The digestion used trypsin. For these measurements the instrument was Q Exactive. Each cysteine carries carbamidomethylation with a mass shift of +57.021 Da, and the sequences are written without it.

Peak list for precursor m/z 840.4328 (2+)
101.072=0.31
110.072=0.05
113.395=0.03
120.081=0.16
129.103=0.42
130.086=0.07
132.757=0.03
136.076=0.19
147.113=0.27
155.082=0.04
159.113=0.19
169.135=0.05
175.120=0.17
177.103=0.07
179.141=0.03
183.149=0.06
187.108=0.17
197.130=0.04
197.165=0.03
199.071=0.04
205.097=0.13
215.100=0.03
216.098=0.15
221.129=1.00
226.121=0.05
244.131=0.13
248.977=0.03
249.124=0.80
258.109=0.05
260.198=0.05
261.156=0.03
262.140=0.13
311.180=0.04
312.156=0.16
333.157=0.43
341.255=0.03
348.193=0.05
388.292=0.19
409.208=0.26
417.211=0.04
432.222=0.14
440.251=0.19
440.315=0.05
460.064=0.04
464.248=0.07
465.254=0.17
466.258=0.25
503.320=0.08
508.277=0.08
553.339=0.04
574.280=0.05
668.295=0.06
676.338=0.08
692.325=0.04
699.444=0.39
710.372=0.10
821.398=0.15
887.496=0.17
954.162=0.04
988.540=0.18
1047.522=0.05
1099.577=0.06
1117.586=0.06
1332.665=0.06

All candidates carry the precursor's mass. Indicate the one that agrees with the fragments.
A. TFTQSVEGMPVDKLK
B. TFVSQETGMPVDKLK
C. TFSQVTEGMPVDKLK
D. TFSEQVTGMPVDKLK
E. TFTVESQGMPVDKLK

Candidate B, TFVSQETGMPVDKLK.

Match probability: 0.99
Fragment assignments: Imm-Q = 101.07, Imm-F = 120.08, y1-18 = 129.10, y1-17 = 130.09, y1 = 147.11, internal VS-28 = 159.11, internal PV-28 = 169.14, internal VS = 187.11, internal PV = 197.13, internal SQ = 216.10, a2 = 221.13, internal DK = 244.13, b2 = 249.12, internal QE = 258.11, y2 = 260.20, internal PVD = 312.16, b3 = 348.19, y3 = 388.29, b4-18 = 417.21, internal PVDK = 440.25, y4 = 503.32, internal PVDKL = 553.34, b6 = 692.33, y6 = 699.44, y8 = 887.50, y9 = 988.54, y10-18 = 1099.58, y10 = 1117.59, y12 = 1332.67